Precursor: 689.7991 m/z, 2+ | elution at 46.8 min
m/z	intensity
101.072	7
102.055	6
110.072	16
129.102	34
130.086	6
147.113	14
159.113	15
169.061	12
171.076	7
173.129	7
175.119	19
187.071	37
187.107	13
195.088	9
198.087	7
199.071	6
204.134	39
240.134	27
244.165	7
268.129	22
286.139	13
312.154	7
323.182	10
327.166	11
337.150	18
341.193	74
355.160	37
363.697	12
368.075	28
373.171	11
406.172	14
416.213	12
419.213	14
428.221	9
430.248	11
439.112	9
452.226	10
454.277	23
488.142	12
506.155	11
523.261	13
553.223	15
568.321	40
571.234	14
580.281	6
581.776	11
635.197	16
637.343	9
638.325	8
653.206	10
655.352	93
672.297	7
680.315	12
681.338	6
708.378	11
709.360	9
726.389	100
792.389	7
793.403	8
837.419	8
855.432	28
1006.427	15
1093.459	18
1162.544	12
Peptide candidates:
- EGVSC[Trioxidation]EASNIHGK, probability 90%
Modified residues: trioxidation on C5; Chemical formula: C53H87N17O24S; Cleavages seen: 11 of 12; Organism: Mus musculus; Precursor neutral mass: 1377.584 Da; Stretches of unproven order: E1-G2
Fragment assignments: a1 102.055 | Imm-H 110.072 | y1-H2O 129.102 | y1-NH3 130.086 | y1 147.113 | b2-H2O 169.061 | b2 187.071 | y2-NH3 187.107 | internal HG 195.088 | y2 204.134 | b3-H2O 268.129 | b3 286.139 | y3-H2O 323.182 | y3 341.193 | b4-H2O 355.160 | y7++ 363.697 | internal SC[Trioxidation]E 368.075 | b4 373.171 | y8-H2O++ 419.213 | y8++ 428.221 | internal SC[Trioxidation]EA 439.112 | internal SNIH 452.226 | y4 454.277 | b5-H2O 506.155 | y5 568.321 | b6-H2O 635.197 | y6-H2O 637.343 | y6-NH3 638.325 | b6 653.206 | y6 655.352 | y7-H2O 708.378 | y7-NH3 709.360 | y7 726.389 | y8-H2O 837.419 | y8 855.432 | y9 1006.427 | y10 1093.459

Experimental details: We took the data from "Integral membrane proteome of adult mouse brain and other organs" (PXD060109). Derived from Mus musculus. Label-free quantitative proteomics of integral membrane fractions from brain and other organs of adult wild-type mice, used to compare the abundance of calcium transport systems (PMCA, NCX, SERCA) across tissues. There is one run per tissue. The peptides come from proteins digested with trypsin.